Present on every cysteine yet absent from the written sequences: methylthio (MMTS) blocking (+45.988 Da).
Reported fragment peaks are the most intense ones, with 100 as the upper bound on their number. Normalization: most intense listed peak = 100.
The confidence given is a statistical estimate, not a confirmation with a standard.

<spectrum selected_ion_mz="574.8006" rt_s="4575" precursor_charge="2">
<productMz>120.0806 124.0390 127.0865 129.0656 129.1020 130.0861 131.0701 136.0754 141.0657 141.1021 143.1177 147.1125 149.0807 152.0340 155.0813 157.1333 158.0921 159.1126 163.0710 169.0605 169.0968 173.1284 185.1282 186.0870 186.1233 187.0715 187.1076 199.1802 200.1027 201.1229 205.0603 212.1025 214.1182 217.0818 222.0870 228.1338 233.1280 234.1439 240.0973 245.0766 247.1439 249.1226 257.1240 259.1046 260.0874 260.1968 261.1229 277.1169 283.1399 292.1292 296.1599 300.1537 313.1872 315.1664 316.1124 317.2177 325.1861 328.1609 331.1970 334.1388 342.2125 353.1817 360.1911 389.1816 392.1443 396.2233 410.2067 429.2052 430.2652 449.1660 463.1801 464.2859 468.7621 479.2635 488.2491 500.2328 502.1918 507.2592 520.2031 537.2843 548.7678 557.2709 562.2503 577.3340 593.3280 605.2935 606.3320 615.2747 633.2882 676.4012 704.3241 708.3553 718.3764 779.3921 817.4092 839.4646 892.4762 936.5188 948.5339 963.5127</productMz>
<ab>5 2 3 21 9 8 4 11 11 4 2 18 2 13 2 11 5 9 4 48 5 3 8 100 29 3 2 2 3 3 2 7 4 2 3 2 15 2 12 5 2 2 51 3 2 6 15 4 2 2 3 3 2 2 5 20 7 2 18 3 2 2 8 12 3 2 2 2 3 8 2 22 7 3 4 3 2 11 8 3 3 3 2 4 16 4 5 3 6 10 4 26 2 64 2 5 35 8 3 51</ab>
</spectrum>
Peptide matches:
- GQALADEFGIK (99%)
PTMs: none
Molecular formula: C51H81N13O17
Theoretical neutral mass: 1147.5873 Da
Precursor error: -0.6 ppm
Source protein: Uncharacterized protein (AXG93_2997s1090, A0A176VSB4)
Position in protein: 144-154
Organism: Marchantia polymorpha
Neutral mass: 1147.587 Da
Residues whose order the peaks leave open: G1-Q2
What each peak is: 147.1125: y1; 260.1968: y2; 317.2177: y3; 464.2859: y4; 593.3280: y5; 708.3553: y6; 779.3921: y7; 892.4762: y8; 963.5127: y9; 186.0870: b2; 257.1240: b3; 129.1020: y1-H2O; 130.0861: y1-NH3; 537.2843: y10-H2O^2+; 169.0605: b2-NH3; 240.0973: b3-NH3; 353.1817: b4-NH3; 158.0921: a2; 157.1333: internal AL-CO; 185.1282: internal AL; 187.0715: internal AD; 200.1027: internal QA; 217.0818: internal DE-CO; 245.0766: internal DE; 249.1226: internal EF-CO; 277.1169: internal EF; 300.1537: internal LAD; 313.1872: internal QAL; 316.1124: internal ADE; 334.1388: internal EFG; 392.1443: internal DEF; 449.1660: internal DEFG; 463.1801: internal ADEF; 120.0806: imm(F)
Likely also present: NVPYVFVPSK [z=2] - 214.1182: b2; 234.1439: y2; 331.1970: y3; 430.2652: y4; 577.3340: y5; 676.4012: y6; 839.4646: y7; 936.5188: y8

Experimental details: Origin (species): Marchantia polymorpha. The proteins had been digested by trypsin. Fragmentation was carried out by HCD, with Orbitrap Exploris 480 as the instrument.